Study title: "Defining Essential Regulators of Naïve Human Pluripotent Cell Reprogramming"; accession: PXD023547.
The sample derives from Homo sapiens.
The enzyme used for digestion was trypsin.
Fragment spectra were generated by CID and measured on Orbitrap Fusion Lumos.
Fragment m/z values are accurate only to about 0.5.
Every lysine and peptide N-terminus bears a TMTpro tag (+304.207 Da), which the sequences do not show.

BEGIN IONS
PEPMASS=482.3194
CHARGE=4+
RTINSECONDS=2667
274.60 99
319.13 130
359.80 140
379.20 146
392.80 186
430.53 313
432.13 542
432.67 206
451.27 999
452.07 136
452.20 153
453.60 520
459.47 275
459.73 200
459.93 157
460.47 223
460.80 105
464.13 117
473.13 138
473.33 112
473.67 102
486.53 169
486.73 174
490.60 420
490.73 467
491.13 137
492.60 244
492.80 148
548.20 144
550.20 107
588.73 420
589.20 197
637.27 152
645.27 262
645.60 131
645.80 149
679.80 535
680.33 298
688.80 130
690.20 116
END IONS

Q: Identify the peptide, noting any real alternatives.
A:
#1 SKGVPVISVK | 95%

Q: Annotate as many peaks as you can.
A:
- 451.27: y1
- 550.20: y2
- 490.73: b4++
- 588.73: b6++
- 645.60: b7++

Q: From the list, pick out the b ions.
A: b4, b6 and b7.

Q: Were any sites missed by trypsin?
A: Total missed: 1 (after K2).